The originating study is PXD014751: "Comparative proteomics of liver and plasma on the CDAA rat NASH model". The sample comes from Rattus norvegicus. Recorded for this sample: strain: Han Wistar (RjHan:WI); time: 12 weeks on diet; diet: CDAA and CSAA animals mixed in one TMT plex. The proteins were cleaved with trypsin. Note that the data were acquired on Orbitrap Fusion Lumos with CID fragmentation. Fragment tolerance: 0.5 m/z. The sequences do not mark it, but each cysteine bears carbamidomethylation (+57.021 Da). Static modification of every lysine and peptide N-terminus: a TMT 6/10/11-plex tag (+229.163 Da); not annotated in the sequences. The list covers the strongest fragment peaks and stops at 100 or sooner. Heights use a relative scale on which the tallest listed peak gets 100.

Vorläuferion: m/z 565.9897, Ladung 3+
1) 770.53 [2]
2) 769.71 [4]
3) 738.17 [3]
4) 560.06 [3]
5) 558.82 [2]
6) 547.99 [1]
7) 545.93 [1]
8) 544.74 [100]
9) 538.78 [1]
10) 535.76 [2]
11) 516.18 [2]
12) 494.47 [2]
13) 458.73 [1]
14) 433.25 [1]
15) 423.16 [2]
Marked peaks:
558.82 b6(2+)
560.06 parent-18(3+)
First choice: EKEAAEM(+15.99)GK, 85%
Molecular formula: C64[13C]12H129N14[15N]3O23S
Calculated monoisotopic mass: 1694.9482 Da
Precursor error: -0.5 ppm
Backbone bonds with an ion: 1 of 8
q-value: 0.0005
Observed mass: 1694.947 Da
Specificity: one end was not made by the enzyme
Order not fixed by the main ion series: E1-E6, M7-K9